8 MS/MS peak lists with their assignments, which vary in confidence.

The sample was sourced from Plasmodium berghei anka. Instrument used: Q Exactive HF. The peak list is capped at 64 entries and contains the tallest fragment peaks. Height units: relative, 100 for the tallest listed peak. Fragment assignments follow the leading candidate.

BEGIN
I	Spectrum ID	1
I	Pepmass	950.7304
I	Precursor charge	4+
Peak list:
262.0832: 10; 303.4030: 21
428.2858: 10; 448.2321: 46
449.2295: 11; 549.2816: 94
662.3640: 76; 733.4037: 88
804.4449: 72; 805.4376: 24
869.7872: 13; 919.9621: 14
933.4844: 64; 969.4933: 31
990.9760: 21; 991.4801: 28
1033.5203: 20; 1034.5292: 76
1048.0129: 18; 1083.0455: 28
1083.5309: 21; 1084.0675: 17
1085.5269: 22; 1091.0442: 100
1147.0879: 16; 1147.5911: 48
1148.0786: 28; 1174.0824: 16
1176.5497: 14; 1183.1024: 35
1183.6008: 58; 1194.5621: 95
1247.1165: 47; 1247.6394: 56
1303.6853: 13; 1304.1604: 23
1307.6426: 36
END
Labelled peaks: none
Assignment: no peptide assigned
Neutral mass: 3798.892 Da

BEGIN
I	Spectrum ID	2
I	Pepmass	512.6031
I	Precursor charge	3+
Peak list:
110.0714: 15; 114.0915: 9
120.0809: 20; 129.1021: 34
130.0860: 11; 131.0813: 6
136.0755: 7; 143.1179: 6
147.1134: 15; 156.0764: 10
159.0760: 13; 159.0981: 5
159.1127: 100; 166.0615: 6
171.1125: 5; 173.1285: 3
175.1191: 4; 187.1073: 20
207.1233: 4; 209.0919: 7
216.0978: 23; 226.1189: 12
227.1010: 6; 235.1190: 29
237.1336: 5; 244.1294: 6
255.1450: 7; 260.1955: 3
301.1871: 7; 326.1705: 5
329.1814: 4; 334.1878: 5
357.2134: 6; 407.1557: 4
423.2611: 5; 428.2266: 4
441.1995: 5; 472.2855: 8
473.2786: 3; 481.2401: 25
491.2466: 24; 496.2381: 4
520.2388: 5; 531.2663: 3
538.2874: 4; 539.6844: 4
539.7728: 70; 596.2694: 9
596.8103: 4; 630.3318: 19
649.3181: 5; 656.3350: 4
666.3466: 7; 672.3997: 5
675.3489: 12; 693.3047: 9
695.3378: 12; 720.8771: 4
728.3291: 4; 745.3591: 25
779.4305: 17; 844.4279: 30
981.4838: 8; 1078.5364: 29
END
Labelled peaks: 175.1191 (y1), 630.3318 (y5), 745.3591 (y6), 844.4279 (y7), 981.4838 (y8), 491.2466 (y8²⁺), 1078.5364 (y9), 539.7728 (y9²⁺), 675.3489 (y12²⁺), 187.1073 (b2), 728.3291 (y6-NH3), 666.3466 (y12-H2O²⁺), 159.1127 (a2), 131.0813 (internal-SA-CO), 159.0760 (internal-SA), 207.1233 (internal-PH-CO), 235.1190 (internal-PH), 237.1336 (internal-HV), 334.1878 (internal-PHV), 110.0714 (immonium H)
Assignment: SVSAIPHVN(+0.98)NNINR
Estimated confidence: 0.95
Neutral mass: 1534.787 Da

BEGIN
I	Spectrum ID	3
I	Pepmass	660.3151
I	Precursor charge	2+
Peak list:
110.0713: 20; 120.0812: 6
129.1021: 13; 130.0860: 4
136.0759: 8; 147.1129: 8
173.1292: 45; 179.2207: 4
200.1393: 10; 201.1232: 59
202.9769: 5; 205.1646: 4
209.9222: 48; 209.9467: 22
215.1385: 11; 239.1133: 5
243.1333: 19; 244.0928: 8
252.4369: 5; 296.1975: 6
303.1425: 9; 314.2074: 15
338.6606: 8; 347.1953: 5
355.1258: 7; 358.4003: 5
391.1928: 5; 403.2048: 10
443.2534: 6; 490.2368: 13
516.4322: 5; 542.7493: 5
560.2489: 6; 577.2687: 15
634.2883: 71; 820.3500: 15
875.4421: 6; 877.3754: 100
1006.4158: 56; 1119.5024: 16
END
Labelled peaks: none
Assignment: no peptide assigned
Neutral mass: 1318.616 Da

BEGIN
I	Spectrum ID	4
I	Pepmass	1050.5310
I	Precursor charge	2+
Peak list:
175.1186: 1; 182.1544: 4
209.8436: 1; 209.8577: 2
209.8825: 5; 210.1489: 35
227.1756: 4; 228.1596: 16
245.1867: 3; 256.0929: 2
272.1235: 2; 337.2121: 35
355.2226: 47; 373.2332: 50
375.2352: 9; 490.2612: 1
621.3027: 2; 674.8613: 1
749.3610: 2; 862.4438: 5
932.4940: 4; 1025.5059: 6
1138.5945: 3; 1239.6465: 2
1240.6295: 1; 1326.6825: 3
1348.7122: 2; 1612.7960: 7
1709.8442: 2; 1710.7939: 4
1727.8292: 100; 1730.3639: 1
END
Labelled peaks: none
Assignment: unknown
Neutral mass: 2099.047 Da

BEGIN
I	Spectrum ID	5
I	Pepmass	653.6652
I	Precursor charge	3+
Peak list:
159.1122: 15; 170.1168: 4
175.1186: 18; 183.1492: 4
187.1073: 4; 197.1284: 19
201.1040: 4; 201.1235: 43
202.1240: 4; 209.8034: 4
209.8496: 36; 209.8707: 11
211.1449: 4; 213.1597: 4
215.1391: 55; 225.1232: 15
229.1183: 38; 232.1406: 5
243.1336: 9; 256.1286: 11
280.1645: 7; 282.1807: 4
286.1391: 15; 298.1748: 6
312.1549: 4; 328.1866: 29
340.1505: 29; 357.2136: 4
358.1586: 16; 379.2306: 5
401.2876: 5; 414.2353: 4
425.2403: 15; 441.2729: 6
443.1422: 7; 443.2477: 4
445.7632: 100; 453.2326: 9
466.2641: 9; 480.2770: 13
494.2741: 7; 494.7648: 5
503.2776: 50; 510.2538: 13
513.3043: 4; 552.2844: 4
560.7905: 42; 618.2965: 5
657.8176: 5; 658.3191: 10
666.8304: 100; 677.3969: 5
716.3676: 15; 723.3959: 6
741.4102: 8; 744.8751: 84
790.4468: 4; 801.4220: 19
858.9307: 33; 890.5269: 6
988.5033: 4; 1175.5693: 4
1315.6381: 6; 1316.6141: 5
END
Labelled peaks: 175.1186 (y1), 401.2876 (y3), 677.3969 (y5), 890.5269 (y7), 445.7632 (y7²⁺), 503.2776 (y8²⁺), 560.7905 (y9²⁺), 666.8304 (y11²⁺), 716.3676 (y12²⁺), 744.8751 (y13²⁺), 801.4220 (y14²⁺), 858.9307 (y15²⁺), 243.1336 (b2), 358.1586 (b3), 513.3043 (y4-NH3), 494.2741 (y8-H2O²⁺), 494.7648 (y8-NH3²⁺), 1315.6381 (y11-NH3), 658.3191 (y11-NH3²⁺), 225.1232 (b2-H2O), 340.1505 (b3-H2O), 453.2326 (b4-H2O), 510.2538 (b5-H2O), 215.1391 (a2), 197.1284 (internal-VP), 201.1235 (internal-ID-CO), 229.1183 (internal-ID), 286.1391 (internal-DIG), 312.1549 (internal-VPD), 443.1422 (internal-PDDN(+0.98)), 202.1240 (internal-ID-CO 13C)
Assignment: EIDIGVPDDN(+0.98)GRFEILR
Estimated confidence: 0.99
Neutral mass: 1957.974 Da

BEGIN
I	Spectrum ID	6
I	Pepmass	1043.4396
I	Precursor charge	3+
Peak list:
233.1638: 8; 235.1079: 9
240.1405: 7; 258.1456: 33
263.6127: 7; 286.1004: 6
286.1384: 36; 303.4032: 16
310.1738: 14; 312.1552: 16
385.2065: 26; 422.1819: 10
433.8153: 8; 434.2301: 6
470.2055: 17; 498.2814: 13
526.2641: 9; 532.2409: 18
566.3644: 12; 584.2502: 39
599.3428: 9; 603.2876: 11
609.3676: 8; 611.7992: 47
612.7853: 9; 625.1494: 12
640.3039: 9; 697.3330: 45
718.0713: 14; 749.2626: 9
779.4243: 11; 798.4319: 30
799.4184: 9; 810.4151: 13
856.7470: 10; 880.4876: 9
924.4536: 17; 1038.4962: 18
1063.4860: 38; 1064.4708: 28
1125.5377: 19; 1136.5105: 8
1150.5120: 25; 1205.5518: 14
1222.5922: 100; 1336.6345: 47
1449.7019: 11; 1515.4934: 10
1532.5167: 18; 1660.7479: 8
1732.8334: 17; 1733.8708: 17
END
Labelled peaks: none
Assignment: no confident match
Neutral mass: 3127.297 Da

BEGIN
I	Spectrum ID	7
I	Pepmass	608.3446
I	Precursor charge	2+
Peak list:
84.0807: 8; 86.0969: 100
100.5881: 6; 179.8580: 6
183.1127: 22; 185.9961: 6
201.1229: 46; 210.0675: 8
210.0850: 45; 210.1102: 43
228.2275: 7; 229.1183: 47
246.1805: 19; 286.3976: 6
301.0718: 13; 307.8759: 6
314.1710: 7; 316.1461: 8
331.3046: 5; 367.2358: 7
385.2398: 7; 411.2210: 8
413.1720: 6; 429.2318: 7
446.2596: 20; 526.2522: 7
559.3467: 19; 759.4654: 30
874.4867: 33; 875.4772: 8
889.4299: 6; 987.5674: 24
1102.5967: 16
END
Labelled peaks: none
Assignment: unidentified
Neutral mass: 1214.675 Da

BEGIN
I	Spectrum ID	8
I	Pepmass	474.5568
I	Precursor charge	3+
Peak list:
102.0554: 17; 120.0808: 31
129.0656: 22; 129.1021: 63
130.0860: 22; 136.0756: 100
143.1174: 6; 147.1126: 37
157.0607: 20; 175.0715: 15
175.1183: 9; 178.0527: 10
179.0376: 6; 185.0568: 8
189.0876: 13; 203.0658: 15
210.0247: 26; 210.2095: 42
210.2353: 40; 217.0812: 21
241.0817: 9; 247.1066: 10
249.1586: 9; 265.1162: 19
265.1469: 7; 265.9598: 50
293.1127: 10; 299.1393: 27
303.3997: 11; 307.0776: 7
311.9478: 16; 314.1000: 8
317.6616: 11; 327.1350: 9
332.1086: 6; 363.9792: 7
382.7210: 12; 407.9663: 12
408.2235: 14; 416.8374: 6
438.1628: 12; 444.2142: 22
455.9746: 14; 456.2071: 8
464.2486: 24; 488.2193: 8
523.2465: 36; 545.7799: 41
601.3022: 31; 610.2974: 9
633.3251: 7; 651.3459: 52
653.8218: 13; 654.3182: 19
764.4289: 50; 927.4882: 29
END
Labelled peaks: 147.1126 (y1), 408.2235 (y3), 523.2465 (y4), 651.3459 (y5), 764.4289 (y6), 382.7210 (y6²⁺), 927.4882 (y7), 464.2486 (y7²⁺), 545.7799 (y8²⁺), 610.2974 (y9²⁺), 653.8218 (y10²⁺), 203.0658 (b2), 332.1086 (b3), 129.1021 (y1-H2O), 130.0860 (y1-NH3), 633.3251 (y5-H2O), 317.6616 (y5-NH3²⁺), 601.3022 (y9-H2O²⁺), 185.0568 (b2-H2O), 314.1000 (b3-H2O), 175.0715 (a2), 189.0876 (internal-SE-CO), 217.0812 (internal-SE), 265.1162 (internal-EY-CO), 293.1127 (internal-EY), 299.1393 (internal-YY-CO), 327.1350 (internal-YY), 102.0554 (immonium E), 120.0808 (immonium F), 136.0756 (immonium Y), 654.3182 (y10²⁺ 13C)
Assignment: N(+0.98)SEYYLKDNFK
Estimated confidence: 0.99
Neutral mass: 1420.649 Da